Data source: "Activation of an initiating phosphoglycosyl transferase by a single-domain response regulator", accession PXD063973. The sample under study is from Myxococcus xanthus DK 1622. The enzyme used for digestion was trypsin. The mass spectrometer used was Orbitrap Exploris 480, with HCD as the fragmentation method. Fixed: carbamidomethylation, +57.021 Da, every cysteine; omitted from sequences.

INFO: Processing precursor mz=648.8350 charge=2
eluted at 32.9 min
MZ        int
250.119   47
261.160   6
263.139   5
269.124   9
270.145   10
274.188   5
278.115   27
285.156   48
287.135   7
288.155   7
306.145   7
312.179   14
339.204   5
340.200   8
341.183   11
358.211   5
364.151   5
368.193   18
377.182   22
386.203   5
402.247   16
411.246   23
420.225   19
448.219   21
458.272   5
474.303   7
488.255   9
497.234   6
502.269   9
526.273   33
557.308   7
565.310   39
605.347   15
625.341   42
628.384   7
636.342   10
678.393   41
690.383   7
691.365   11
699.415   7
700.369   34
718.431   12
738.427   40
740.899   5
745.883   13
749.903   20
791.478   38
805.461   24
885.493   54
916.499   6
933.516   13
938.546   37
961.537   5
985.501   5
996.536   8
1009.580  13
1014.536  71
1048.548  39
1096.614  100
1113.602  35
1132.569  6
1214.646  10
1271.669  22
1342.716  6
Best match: TFDQSLMSLVR [90%]
PTMs: none; Elemental formula: C56H93N15O18S; Monoisotopic mass: 1295.6544 Da; Error: +0.8 ppm; Share of listed intensity explained: 10%; Protein: Twitching mobility protein (pilT, Q1DAU3); Cleavage: one end was not made by the enzyme
Marked peaks:
y2: 274.188
b3: 364.151
y4: 474.303
y5: 605.347
y6: 718.431
y7: 805.461
y8-17: 916.499
y8: 933.516
y9: 1048.548